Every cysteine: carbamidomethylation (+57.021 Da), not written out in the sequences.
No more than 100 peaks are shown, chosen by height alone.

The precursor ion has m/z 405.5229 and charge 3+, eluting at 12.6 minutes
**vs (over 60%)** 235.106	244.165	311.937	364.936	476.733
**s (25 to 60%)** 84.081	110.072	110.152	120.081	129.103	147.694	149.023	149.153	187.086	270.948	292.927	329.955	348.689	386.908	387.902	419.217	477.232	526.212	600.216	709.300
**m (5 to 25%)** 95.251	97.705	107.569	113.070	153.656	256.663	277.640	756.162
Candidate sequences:
1. DFDRGENHPK [90%]
Mods: none | Molecular formula: C51H75N17O18 | Calculated monoisotopic mass: 1213.5476 Da | Mass error: -0.6 ppm | Species: Bacillus atrophaeus | Measured neutral mass: 1213.547 Da | Stretches of unproven order: D1-F2, R4-H8, P9-K10
Ions assigned: [(244.165, "y2"), (419.217, "y7²⁺"), (476.733, "y8²⁺"), (129.103, "y1-H2O"), (526.212, "b9-NH3²⁺"), (235.106, "a2"), (84.081, "K-NH3 immonium"), (110.072, "H immonium"), (120.081, "F immonium"), (477.232, "y8²⁺ 13C")]

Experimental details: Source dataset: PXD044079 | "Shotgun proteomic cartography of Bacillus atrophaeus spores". This sample is of Bacillus atrophaeus ATCC 9372 origin. Recorded for this sample: strain: ATCC 9372; material: spores; extract: SDS-PAGE single band, trypsin digest. The enzyme used for digestion was trypsin. Analysis was carried out on Q Exactive HF.